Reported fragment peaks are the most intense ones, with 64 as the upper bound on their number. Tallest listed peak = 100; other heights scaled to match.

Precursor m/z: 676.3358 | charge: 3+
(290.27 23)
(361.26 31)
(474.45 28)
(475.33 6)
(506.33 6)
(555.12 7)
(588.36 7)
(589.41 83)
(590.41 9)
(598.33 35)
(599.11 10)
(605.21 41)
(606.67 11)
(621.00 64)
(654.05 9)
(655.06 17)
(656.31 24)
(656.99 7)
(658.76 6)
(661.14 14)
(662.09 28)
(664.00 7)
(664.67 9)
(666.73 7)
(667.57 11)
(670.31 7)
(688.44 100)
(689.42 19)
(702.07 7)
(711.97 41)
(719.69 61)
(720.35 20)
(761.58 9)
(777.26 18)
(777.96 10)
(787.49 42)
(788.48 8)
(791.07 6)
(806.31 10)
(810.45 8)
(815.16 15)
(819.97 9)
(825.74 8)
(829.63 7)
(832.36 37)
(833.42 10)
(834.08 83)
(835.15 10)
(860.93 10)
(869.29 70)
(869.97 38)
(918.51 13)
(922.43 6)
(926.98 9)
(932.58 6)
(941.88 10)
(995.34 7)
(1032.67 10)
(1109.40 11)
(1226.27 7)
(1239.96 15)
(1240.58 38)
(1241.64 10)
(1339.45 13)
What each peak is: 290.27: y2 | 361.26: y3 | 474.45: y4 | 475.33: y4 iso1 | 506.33: b4 | 588.36: b5-NH3 | 589.41: y5 | 590.41: y5 iso1 | 598.33: y10^2+ | 605.21: b5 | 621.00: b10^2+ | 655.06: y11^2+ | 688.44: y6 | 689.42: y6 iso1 | 711.97: y12^2+ | 720.35: b12^2+ | 761.58: y13^2+ | 777.26: b13^2+ | 787.49: y7 | 788.48: y7 iso1 | 832.36: b7 | 833.42: b7 iso1 | 834.08: b14^2+ | 869.29: b15^2+ | 918.51: y8 | 926.98: b16^2+ | 932.58: y16^2+ | 995.34: b8 | 1032.67: y9 | 1109.40: b9 | 1240.58: b10 | 1241.64: b10 iso1
Peptide matches:
1. YNEVVNIYNMVVDLADR [secure]
PTMs: none; Molecular formula: C89H139N23O29S; Precursor error: +1.3 ppm; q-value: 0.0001; Order not shown by the fragments: N2-V4

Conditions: The study covers Bathymodiolus thermophilus and Bathymodiolus azoricus. Conditions of this sample: material: gill tissue. The digesting enzyme was trypsin. Fragment tolerance: 0.5 m/z.